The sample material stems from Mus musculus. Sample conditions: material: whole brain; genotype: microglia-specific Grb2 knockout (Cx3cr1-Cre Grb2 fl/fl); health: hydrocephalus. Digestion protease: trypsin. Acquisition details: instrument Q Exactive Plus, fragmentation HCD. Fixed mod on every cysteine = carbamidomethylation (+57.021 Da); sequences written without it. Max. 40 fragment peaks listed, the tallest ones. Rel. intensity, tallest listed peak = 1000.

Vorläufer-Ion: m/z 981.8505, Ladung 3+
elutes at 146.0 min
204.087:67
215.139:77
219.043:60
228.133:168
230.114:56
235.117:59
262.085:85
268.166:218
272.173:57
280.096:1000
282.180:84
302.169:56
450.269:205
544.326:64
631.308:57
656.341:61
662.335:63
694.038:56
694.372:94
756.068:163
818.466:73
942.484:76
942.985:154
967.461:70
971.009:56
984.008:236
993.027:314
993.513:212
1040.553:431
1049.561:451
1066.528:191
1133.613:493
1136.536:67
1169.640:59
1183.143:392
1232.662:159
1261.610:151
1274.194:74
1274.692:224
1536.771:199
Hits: {"FPSNSPVTHVAANTLPHLTIPAVVTVTC": "90%"}
Modifications: only the fixed ones
Theoretical neutral mass: 2942.5324 Da
Mass error: -0.9 ppm
Bonds covered: 10 of 27
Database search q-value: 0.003
Species: Mus musculus
Observed mass: 2942.530 Da
Peptide ends: one end was not made by the enzyme
Assigned peaks:
  215.14 internal TL
  235.12 internal PH
  262.09 y_2-18
  268.17 internal PAV
  280.10 y_2
  282.18 internal IPA
  302.17 internal TVT
  942.48 b_18^2+
  942.99 b_18^2+ M+1
  967.46 b_9
  984.01 b_19-18^2+
  993.03 b_19^2+
  1040.55 b_20-18^2+
  1049.56 b_20^2+
  1066.53 b_10
  1133.61 b_22^2+
  1183.14 b_23^2+
  1232.66 b_24^2+
  1274.19 b_25-18^2+
  1274.69 b_25-17^2+
  1536.77 b_15